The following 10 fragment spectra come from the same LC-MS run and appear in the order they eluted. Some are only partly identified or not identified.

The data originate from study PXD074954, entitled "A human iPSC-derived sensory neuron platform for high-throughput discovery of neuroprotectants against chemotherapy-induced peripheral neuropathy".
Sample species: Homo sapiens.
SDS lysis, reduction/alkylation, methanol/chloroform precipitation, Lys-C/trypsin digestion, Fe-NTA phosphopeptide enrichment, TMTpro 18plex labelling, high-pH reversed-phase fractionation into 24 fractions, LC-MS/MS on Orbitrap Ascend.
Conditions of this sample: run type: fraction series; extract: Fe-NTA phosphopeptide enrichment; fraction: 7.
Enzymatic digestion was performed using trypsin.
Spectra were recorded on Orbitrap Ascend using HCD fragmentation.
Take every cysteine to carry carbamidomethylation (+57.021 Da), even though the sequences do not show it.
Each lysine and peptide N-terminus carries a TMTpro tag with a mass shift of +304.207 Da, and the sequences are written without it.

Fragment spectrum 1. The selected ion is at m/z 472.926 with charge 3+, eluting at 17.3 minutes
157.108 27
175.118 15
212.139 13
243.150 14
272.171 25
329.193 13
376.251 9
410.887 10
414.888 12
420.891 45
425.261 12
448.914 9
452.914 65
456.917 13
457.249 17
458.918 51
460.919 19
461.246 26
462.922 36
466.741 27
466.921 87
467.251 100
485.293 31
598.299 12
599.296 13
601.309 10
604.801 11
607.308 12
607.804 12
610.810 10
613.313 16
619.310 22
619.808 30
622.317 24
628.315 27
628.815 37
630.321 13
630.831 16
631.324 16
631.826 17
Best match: AS(-h2o)SREDGRPR
Match confidence: outside chance, 20%
Other contenders: ASS(-h2o)REDGRPR, outside chance, 15%; anything else, favoured, 65%
Precursor neutral mass: 1415.756 Da
Assignments for the leading candidate:
ion	m/z
y1	175.118
y2	272.171
y4	485.293
y4++	243.150
b1	376.251
b6++	466.741
y1-H2O	157.108
b9-NH3++	613.313
parent-H2O+++	466.921
parent-NH3+++	467.251

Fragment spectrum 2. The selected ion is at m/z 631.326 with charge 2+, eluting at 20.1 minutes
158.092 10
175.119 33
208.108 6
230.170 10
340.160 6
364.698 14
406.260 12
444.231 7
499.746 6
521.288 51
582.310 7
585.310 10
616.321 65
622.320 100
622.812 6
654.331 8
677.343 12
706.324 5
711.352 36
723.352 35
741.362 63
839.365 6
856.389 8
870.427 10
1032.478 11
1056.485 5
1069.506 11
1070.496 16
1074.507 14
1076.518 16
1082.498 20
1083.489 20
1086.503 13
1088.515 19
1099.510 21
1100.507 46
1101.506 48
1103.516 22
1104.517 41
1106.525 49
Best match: TDSS(-h2o)PNQAR
Match confidence: favoured, 80%
Other contenders: TDS(-h2o)SPNQAR, outside chance, 10%
Organism: Homo sapiens
Precursor neutral mass: 1260.637 Da
Assignments for the leading candidate:
ion	m/z
y1	175.119
y5	585.310
y6	654.331
y7	741.362
y8	856.389
b1	406.260
b2	521.288
b4	677.343
y1-NH3	158.092
y7-H2O	723.352
y8-NH3	839.365
b6-H2O	870.427
b8-NH3	1070.496
parent-H2O++	622.320
parent-NH3++	622.812
int PNQ	340.160

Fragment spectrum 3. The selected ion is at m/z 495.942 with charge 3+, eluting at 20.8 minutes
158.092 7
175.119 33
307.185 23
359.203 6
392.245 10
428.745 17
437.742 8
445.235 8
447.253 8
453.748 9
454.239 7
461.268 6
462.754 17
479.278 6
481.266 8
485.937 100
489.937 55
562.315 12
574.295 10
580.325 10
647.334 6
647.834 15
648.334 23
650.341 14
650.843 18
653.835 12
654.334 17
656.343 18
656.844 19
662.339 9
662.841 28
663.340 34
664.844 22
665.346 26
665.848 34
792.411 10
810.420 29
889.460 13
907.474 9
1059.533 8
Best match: SSTPPRQS(-h2o)PSR
Match confidence: uncertain, 40%
Other contenders: SST(-h2o)PPRQSPSR, outside chance, 10%; anything else, uncertain, 50%
Precursor neutral mass: 1484.804 Da
Assignments for the leading candidate:
ion	m/z
y1	175.119
y3	359.203
y8++	453.748
b1	392.245
b2	479.278
b3	580.325
y1-NH3	158.092
y7-NH3	792.411
y8-NH3	889.460
y8-NH3++	445.235
b2-H2O	461.268
b3-H2O	562.315
b10-NH3++	647.834
parent-H2O+++	489.937
b10-NH3++ iso1	648.334

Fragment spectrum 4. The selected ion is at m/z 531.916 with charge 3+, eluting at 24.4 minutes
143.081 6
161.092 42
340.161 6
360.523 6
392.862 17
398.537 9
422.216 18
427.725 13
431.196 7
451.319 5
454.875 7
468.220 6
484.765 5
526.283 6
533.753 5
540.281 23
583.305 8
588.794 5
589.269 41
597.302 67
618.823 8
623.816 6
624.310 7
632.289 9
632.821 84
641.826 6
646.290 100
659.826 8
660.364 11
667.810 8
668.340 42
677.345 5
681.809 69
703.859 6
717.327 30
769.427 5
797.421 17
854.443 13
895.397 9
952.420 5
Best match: TGS(ph)QHGPQNAAAA
Match confidence: uncertain, 55%
Other contenders: T(ph)GSQHGPQNAAAA, uncertain, 40%
Organism: Homo sapiens
Precursor neutral mass: 1592.726 Da
Assignments for the leading candidate:
ion	m/z
y2	161.092
b5	895.397
b6	952.420
b8++	589.269
b9++	646.290
b10++	681.809
b11++	717.327
y2-H2O	143.081
b4-H3PO4	660.364
b5-H3PO4	797.421
b6-H3PO4	854.443
b6-H3PO4++	427.725
b8-H3PO4++	540.281
b9-H3PO4++	597.302
b10-H3PO4++	632.821
b11-H3PO4++	668.340
b12-H3PO4++	703.859
int PQN	340.161

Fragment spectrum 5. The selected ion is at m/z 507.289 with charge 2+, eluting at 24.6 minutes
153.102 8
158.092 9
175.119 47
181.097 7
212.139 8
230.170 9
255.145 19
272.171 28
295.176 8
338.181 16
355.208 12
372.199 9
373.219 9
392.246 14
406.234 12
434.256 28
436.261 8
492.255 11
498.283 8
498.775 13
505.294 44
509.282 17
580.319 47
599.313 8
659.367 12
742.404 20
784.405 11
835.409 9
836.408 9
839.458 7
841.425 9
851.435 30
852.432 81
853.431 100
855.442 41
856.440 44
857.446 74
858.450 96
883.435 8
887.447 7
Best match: EAPGT(-h2o)PR
Match confidence: probable, 90%
Chemical formula: C38[13C]7H73N11[15N]2O13
Intensity explained: 35%
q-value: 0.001
Organism: Homo sapiens
Precursor neutral mass: 1012.563 Da
Residues whose order the peaks leave open: P3-G4
Assignments:
ion	m/z
y1	175.119
y2	272.171
y3	355.208
y5	509.282
y5++	255.145
y6	580.319
b1	434.256
b2	505.294
b4	659.367
b5	742.404
b6	839.458
y1-NH3	158.092
y3-NH3	338.181
y5-NH3	492.255
parent-H2O++	498.283
parent-NH3++	498.775

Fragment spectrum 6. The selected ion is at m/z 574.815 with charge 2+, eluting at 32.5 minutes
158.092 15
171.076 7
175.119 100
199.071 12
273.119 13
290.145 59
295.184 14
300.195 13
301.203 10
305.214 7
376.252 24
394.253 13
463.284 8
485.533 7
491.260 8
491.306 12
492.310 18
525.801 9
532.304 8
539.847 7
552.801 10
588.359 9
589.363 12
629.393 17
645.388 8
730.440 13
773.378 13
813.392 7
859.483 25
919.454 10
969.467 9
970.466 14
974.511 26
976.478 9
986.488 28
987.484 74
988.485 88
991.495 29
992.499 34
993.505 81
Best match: AAS(-h2o)LTEDR
Match confidence: favoured, 75%
Other contenders: AASLT(-h2o)EDR, outside chance, 10%; anything else, outside chance, 15%
Organism: Homo sapiens
Precursor neutral mass: 1147.615 Da
Assignments for the leading candidate:
ion	m/z
y1	175.119
y2	290.145
y7	773.378
b1	376.252
b4	629.393
b5	730.440
b6	859.483
b7	974.511
y1-NH3	158.092
y2-NH3	273.119
tag ion	305.214

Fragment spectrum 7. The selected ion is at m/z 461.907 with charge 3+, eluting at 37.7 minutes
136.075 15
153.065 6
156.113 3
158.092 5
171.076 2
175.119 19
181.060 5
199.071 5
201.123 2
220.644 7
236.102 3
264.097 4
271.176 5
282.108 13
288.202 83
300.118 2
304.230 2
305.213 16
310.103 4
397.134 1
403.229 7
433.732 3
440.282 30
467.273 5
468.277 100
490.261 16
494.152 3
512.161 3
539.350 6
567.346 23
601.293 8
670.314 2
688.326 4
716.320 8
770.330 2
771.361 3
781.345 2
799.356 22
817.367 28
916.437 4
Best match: YVES(-h2o)ESDLR
Match confidence: favoured, 75%
Other contenders: YVESE(-h2o)SDLR, outside chance, 15%; anything else, outside chance, 10%
Organism: Homo sapiens
Precursor neutral mass: 1382.699 Da
Assignments for the leading candidate:
ion	m/z
y1	175.119
y2	288.202
y3	403.229
y4	490.261
y6	688.326
y7	817.367
y8	916.437
b1	468.277
b2	567.346
y1-NH3	158.092
y2-NH3	271.176
y5-H2O	601.293
y6-H2O	670.314
y7-H2O	799.356
a1	440.282
a2	539.350
int ES(-h2o)-CO	171.076
int ES(-h2o)-H2O	181.060
int ES(-h2o)	199.071
imm. Y	136.075
tag ion	305.213

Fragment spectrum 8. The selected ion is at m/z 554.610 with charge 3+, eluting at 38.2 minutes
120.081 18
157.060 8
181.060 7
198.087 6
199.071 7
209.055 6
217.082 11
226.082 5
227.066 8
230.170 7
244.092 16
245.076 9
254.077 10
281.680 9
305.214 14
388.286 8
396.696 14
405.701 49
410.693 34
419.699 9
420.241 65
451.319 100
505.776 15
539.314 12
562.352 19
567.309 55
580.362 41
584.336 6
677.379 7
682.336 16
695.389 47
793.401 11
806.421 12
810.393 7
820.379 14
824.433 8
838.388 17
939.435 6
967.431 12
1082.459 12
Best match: DFDS(-h2o)SEDEK
Match confidence: uncertain, 45%
Other contenders: DFDSS(-h2o)EDEK, uncertain, 45%
Organism: Homo sapiens
Precursor neutral mass: 1660.808 Da
Assignments for the leading candidate:
ion	m/z
y1	451.319
y2	580.362
y3	695.389
y4	824.433
b1	420.241
b2	567.309
b3	682.336
b5	838.388
b6	967.431
b7	1082.459
y2-H2O	562.352
y2-H2O++	281.680
y3-H2O	677.379
y4-H2O	806.421
b5-H2O	820.379
a2	539.314
a5	810.393
a6	939.435
int S(-h2o)S	157.060
int SE-H2O	199.071
int SE	217.082
int ED-H2O	227.066
int ED	245.076
imm. F	120.081
tag ion	305.214

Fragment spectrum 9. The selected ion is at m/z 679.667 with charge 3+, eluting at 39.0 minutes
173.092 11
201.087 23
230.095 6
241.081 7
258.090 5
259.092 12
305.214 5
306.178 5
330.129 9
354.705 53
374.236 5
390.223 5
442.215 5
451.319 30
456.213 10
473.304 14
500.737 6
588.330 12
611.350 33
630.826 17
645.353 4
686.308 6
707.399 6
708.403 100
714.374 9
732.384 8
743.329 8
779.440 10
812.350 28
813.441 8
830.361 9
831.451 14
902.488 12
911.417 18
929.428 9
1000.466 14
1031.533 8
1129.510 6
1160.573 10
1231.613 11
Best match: S(ph)VN(deam)GSVAEEAPCK
Match confidence: uncertain, 40%
Other contenders: anything else, uncertain, 60%
Precursor neutral mass: 2035.979 Da
Assignments:
ion	m/z
y1	451.319
y2	611.350
y2++	306.178
y3	708.403
y3++	354.705
y4	779.440
y4++	390.223
b3	686.308
b4	743.329
b5	830.361
b6	929.428
b7	1000.466
b8	1129.510
b2-H3PO4	473.304
b3-H3PO4	588.330
b4-H3PO4	645.353
b5-H3PO4	732.384
b5-H2O	812.350
b6-H3PO4	831.451
b6-H2O	911.417
b7-H3PO4	902.488
b8-H3PO4	1031.533
b9-H3PO4	1160.573
b10-H3PO4	1231.613
int AE-CO	173.092
int AE	201.087
int PC-CO	230.095
int EE-H2O	241.081
int PC	258.090
int EE	259.092
int AEE	330.129
tag ion	305.214

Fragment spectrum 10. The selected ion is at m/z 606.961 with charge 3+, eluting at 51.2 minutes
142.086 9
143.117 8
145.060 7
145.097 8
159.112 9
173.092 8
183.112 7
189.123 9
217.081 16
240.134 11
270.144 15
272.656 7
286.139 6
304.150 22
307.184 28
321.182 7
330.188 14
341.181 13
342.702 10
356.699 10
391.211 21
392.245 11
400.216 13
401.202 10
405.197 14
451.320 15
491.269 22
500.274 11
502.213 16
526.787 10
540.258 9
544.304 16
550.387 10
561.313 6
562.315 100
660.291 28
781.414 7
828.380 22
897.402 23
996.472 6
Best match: SST(ph)PASVTAIDTN(deam)GL
Match confidence: uncertain, 50%
Other contenders: anything else, uncertain, 50%
Precursor neutral mass: 1817.861 Da
Assignments:
ion	m/z
y2	189.123
y3	304.150
y4	405.197
b1	392.245
b3	660.291
b5	828.380
y3-H2O	286.139
y5-H2O	502.213
b3-H3PO4	562.315
b6-H2O	897.402
b7-H2O	996.472
int TA-CO	145.097
int TA	173.092
int DT	217.081
int TAID	401.202